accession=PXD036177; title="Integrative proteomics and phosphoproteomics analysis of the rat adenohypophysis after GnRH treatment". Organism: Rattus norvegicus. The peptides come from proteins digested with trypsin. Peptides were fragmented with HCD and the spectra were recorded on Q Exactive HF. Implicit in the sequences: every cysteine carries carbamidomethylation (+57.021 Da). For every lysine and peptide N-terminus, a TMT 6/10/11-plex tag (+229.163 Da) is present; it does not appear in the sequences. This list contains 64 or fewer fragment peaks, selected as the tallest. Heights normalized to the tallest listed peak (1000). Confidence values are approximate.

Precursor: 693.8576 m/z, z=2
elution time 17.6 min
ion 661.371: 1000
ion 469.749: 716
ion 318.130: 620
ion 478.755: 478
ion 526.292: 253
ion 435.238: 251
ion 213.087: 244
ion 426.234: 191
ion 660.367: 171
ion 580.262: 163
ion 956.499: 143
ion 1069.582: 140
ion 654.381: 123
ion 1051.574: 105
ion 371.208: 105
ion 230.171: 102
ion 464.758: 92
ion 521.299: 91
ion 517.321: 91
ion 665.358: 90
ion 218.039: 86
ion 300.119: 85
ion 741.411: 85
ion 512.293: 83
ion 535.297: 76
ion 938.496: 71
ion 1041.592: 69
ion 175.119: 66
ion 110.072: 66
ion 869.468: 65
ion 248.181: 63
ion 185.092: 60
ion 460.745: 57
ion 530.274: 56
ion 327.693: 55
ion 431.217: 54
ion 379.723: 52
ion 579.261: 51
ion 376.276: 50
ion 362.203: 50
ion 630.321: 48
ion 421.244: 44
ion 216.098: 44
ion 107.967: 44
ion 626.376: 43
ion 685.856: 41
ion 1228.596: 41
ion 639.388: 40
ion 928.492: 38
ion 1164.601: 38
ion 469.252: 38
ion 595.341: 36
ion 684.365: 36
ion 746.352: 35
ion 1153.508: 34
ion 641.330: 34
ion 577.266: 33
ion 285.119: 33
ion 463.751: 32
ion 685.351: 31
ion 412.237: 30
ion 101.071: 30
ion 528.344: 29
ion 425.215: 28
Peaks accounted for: 318.13 y3+; 431.22 y4+; 517.32 b3+; 654.38 b4+; 741.41 b5+; 371.21 b5++; 869.47 b6+; 435.24 b6++; 956.50 b7+; 478.76 b7++; 1069.58 b8+; 535.30 b8++; 641.33 b10++; 300.12 y3-H2O+; 362.20 b5-H2O++; 426.23 b6-H2O++; 938.50 b7-H2O+; 469.75 b7-H2O++; 1051.57 b8-H2O+; 526.29 b8-H2O++; 1041.59 a8+; 685.35 prec-NH3++; 185.09 internal PD-CO; 213.09 internal PD; 216.10 internal SQ; 425.22 internal VTHS; 101.07 Imm-Q; 110.07 Imm-H; 230.17 intact tag; 685.86 prec-NH3++ isotope
Candidate peptides: {"SVTHSQSLPDS": "99%"}
Calculated monoisotopic mass: 1385.6990 Da
Precursor error: +1.2 ppm
Bond coverage: 7 of 10
Protein's organism: Rattus norvegicus
Order taken from the database: S1-T3, P9-D10